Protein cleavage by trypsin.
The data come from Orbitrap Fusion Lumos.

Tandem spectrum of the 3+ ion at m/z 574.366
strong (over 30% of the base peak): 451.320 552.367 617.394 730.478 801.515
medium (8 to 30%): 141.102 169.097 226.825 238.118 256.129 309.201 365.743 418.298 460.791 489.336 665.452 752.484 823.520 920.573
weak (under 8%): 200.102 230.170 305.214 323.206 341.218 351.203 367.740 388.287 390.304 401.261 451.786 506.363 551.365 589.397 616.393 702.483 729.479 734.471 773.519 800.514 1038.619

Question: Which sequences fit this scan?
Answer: (+304.21)-LAQLAPASITK(+304.21)
Chance of being right: 99%
Other possibilities: -

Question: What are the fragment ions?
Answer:
- y1 +K(+304.21), 451.320
- y2 +T, 552.367
- y3 +I, 665.452
- y4 +S, 752.484
- y5 +A, 823.520
- y6 +P, 920.573
- y6 2+, 460.791
- b1 +(+304.21)-L, 418.298
- b2 +A, 489.336
- b3 +Q, 617.394
- b4 +L, 730.478
- b5 +A, 801.515
- y4-H2O, 734.471
- y4-H2O 2+, 367.740
- y6-H2O 2+, 451.786
- b8-H2O, 1038.619
- a1, 390.304
- a3, 589.397
- a4, 702.483
- a5, 773.519
- internal AP-CO, 141.102
- internal AP, 169.097
- internal AQ, 200.102
- internal PAS-H2O, 238.118
- internal PAS, 256.129
- intact tag, 305.214

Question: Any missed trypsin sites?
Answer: No missed sites.

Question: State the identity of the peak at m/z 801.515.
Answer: m/z 801.515, ion b5, the first 5 residues (LAQLA), charge 1+.

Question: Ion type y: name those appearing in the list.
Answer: y1, y2, y3, y4, y5 and y6.

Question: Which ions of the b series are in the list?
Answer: b1, b2, b3, b4 and b5.